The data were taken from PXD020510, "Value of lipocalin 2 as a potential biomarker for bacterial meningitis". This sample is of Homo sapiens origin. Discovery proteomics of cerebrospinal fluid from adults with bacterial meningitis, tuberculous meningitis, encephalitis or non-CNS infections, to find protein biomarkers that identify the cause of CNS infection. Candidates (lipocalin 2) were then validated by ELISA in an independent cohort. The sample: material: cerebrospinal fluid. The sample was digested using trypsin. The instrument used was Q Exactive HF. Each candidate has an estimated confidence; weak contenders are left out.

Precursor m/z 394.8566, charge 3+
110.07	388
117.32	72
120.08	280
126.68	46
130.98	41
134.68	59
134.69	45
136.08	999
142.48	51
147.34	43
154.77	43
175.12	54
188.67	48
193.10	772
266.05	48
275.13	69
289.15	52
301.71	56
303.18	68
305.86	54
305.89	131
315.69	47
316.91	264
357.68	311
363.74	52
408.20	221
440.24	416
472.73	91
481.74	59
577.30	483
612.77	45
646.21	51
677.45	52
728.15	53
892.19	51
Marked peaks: {"y1": 175.12, "y2": 303.18, "y3": 440.24, "y4": 577.30, "y4++": 289.15, "y5++": 357.68, "y6++": 408.20, "y7++": 481.74, "y7-H2O++": 472.73, "a2": 193.10, "internal HH": 275.13, "imm H": 110.07, "imm F": 120.08, "imm Y": 136.08}
Best match: GYFTHHHQR - near certain, 99%
Formula: C53H71N19O13
Calculated monoisotopic mass: 1181.5479 Da
Error: +0.1 ppm
Share of listed intensity explained: 76%
Cleavages seen: 7 of 8
Protein: ADAM DEC1 (ADAMDEC1, O15204)
Species: Homo sapiens
Residues the ladder does not order: G1-Y2